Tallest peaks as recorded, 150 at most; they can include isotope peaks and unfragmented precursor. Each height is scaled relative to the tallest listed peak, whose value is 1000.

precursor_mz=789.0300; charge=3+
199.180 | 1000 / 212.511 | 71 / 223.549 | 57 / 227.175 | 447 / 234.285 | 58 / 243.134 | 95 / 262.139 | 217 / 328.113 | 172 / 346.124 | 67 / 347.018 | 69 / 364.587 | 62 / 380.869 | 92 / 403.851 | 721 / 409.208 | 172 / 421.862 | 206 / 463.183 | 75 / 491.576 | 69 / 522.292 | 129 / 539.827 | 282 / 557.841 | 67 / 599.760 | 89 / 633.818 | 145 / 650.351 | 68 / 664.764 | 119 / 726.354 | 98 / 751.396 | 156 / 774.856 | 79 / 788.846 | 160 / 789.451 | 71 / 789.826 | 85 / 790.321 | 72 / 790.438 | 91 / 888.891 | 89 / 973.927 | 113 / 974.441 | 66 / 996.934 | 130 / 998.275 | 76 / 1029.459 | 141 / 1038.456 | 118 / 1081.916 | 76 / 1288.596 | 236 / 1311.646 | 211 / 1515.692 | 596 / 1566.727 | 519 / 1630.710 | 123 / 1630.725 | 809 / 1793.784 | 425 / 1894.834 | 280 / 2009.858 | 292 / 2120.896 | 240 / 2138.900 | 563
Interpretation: ILEDTYN(deam)GM(ox)SESEKTQLFDK [0.98]
Modified residues: deamidation on N7 and oxidation on M9; Calculated mass: 2364.0679 Da; Matched intensity: 63%; Taxon: Nitrososphaera viennensis; Stretches of unproven order: G8-M9, S10-K14, D19-K20
Peak assignments:
m/z 199.180: a2
m/z 227.175: b2
m/z 243.134: int LE
m/z 262.139: y2
m/z 328.113: int EDT-H2O
m/z 346.124: int EDT
m/z 409.208: y3
m/z 522.292: y4
m/z 650.351: y5
m/z 751.396: y6
m/z 888.891: y15-NH3++
m/z 1311.646: y11
m/z 1515.692: y13
m/z 1566.727: y14-CH4SO
m/z 1630.725: y14
m/z 1793.784: y15
m/z 1894.834: y16
m/z 2009.858: y17
m/z 2120.896: y18-H2O
m/z 2138.900: y18

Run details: The material is from Nitrososphaera viennensis EN76. The sample: strain: EN76; material: membrane fraction; medium: freshwater medium with ammonium chloride and pyruvate; setting: continuous bioreactor culture; extract: n-dodecyl-beta-D-maltoside solubilised membrane proteins, gel bands. Peptides were generated by digestion with trypsin. Source instrument: Q Exactive HF. The software merged each recognised isotope cluster into one peak at charge 1.